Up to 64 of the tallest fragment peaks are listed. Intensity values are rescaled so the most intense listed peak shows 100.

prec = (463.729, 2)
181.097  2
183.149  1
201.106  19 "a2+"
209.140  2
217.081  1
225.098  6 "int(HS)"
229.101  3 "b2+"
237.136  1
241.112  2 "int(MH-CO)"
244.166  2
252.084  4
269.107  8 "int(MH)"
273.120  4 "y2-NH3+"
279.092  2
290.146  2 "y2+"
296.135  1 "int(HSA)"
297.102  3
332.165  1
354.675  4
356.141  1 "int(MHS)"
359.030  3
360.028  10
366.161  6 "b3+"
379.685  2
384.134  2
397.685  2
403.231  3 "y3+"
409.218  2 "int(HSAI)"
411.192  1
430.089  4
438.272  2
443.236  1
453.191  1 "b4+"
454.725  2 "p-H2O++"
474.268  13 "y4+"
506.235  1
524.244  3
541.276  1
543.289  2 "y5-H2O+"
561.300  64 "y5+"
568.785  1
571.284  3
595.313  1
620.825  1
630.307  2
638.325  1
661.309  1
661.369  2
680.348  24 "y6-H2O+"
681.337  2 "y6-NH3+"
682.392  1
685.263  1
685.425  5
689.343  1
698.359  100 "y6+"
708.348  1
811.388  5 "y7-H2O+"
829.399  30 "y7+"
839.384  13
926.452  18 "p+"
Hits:
  PMHSAIDR (near certain, 99%)
PTMs: none; Matched intensity: 78%; Protein: Coatomer subunit beta' (SEC27, P41811); Taxon: Saccharomyces cerevisiae; Observed mass: 925.443 Da; Cleavage: one end was not made by the enzyme; Residues the ladder does not order: D7-R8

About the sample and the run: The sample was taken from Saccharomyces cerevisiae. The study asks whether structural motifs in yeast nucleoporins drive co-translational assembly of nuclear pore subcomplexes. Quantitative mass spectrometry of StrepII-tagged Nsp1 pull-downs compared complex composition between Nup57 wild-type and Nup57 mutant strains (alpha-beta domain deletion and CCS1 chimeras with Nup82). The sample: material: affinity pull-down eluate. Digestion: trypsin. Spectra from Orbitrap Fusion Lumos. Peaks come from MaxQuant's processed lists, in which most multiply charged fragments are given as 1+.